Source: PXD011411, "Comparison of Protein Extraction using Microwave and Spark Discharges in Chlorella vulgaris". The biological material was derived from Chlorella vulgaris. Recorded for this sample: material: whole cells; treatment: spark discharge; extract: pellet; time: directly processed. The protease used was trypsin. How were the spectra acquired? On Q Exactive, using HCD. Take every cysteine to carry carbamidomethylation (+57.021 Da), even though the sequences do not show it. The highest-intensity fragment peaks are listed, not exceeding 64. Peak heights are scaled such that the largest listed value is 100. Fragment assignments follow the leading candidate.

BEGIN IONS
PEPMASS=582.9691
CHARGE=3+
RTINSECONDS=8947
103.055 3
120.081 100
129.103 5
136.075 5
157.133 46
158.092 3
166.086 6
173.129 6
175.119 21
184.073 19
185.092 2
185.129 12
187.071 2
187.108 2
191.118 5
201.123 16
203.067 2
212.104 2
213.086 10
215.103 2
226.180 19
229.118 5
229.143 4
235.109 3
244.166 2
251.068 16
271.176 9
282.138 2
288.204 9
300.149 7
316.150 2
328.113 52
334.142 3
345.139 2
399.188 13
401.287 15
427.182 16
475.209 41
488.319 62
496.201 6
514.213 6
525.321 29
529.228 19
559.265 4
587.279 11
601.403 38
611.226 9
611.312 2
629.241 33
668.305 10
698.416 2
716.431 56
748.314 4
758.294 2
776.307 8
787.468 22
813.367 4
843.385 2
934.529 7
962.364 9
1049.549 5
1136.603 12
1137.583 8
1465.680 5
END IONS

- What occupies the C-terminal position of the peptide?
  R, arginine.

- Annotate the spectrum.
  y1 +R = 175.119 | y2 +L = 288.204 | y3 +L = 401.287 | y4 +S = 488.319 | y5 +L = 601.403 | y6 +D = 716.431 | y7 +A = 787.468 | y8 +F = 934.529 | y10 +SD = 1136.603 | b2 +AL = 185.129 | b8 = 813.367 | y1-NH3 = 158.092 | y2-NH3 = 271.176 | y6-H2O = 698.416 | a2 = 157.133 | internal LS-CO = 173.129 | internal PD-CO = 185.092 | internal AD = 187.071 | internal VS = 187.108 | internal LS = 201.123 | internal SD = 203.067 | internal PD = 213.086 | internal DV = 215.103 | internal DL = 229.118 | internal DLS = 316.150 | internal PDD = 328.113 | internal DFA = 334.142 | internal PDDV = 427.182 | internal PDDVS = 514.213 | internal PDDVSD = 629.241 | F immonium = 120.081

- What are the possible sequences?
  ALPDDVSDFADLSLLR (prob. 99%)

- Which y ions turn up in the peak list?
  y1, y2, y3, y4, y5, y6, y7, y8 and y10.

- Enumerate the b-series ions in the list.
  b2 and b8.

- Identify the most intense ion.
  Peak at m/z 120.081, assigned F immonium: the immonium ion of phenylalanine.

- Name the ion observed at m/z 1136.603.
  The m/z 1136.603 peak is y10, meaning the last 10 residues (SDFADLSLLR), charge 1+.